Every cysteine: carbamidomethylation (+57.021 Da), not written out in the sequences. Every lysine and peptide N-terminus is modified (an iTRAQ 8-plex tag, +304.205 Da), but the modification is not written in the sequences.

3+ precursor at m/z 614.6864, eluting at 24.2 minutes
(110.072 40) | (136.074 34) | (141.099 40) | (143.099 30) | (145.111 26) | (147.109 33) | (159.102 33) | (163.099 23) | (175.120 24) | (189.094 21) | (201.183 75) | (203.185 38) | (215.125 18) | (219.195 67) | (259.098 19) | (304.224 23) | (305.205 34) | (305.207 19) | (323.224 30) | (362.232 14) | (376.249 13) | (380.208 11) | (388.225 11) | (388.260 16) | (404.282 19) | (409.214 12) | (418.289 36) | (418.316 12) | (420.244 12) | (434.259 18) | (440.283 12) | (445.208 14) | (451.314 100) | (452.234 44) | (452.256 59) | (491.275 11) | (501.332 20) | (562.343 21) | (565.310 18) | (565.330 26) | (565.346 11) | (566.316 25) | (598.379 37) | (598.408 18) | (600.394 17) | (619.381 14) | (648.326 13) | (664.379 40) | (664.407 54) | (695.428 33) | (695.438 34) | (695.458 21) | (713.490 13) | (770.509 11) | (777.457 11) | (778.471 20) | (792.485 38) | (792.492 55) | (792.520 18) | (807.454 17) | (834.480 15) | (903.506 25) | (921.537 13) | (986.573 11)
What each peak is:
* 451.314 = y1
* 452.256 = b1
* 792.492 = y4
* 664.407 = b3
* 598.379 = y2
* 695.438 = y3
* 565.330 = b2
* 903.506 = y5-H2O
* 501.332 = b2-CH4SO
* 921.537 = b6
* 713.490 = b4-CH4SO
* 770.509 = b5-CH4SO
Match: M[Oxidation]LVIGSEPPFK
Reliability: near certain
Monoisotopic mass: 1841.0582 Da; Mass error: -11.3 ppm; Share of listed intensity explained: 26%; Neutral mass: 1841.037 Da; Stretches of unproven order: I4-S6

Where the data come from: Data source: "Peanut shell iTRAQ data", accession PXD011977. The material is from Arachis hypogaea. Recorded for this sample: run type: fraction series; material: shell; extract: high-pH reversed-phase peptide fraction; itraq channels: mixed treatment conditions. Peptides were produced with trypsin as the protease. The instrument used was TripleTOF 5600.